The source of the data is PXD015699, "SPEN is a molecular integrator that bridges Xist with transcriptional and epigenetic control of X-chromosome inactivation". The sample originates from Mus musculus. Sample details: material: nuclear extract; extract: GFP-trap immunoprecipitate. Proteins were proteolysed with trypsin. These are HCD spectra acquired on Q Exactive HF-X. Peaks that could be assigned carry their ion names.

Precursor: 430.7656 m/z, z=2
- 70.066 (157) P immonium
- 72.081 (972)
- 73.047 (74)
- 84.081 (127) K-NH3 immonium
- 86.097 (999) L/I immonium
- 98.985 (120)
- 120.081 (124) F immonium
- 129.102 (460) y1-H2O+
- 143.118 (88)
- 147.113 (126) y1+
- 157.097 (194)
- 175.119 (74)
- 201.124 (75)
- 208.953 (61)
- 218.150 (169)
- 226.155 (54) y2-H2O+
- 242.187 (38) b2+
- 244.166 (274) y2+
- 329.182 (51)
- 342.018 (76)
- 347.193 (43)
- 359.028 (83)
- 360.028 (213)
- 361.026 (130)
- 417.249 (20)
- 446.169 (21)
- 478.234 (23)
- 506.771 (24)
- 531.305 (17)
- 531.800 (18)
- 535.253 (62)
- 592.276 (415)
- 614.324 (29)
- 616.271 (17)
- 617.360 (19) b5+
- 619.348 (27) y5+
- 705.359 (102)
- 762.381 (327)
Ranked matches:
1) LKFIDPK (possible, 55%)
Probable co-eluting peptide: VGLGGMEAK (2+), giving 157.097 b2+ | 218.150 y2+ | 347.193 y3+ | 478.234 y4+ | 535.253 y5+ | 592.276 y6+ | 705.359 y7+ | 762.381 y8+